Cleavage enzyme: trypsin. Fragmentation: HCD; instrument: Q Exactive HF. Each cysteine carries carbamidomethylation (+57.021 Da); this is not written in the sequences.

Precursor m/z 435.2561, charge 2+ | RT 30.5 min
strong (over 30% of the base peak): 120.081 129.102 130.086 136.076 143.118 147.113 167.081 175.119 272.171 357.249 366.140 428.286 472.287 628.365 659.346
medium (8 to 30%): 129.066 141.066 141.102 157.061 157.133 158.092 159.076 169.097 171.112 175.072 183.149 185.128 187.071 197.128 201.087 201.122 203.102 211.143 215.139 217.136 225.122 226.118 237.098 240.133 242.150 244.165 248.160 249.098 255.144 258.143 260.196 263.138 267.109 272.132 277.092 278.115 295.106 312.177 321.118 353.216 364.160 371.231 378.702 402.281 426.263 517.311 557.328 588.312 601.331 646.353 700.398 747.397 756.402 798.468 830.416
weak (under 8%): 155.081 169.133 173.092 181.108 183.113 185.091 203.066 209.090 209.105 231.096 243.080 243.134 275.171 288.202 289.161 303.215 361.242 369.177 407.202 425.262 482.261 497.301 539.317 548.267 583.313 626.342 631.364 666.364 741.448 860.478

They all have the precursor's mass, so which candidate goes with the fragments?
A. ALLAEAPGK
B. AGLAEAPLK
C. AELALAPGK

It's B: AGLAEAPLK.

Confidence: 0.99
Matched peaks: 129.066: b_2, 129.102: y_1-H2O, 130.086: y_1-NH3, 147.113: y_1, 242.150: b_3, 260.196: y_2, 357.249: y_3, 369.177: int AEAP, 371.231: y_7++, 428.286: y_4, 539.317: y_5-H2O, 557.328: y_5, 628.365: y_6, 741.448: y_7, 798.468: y_8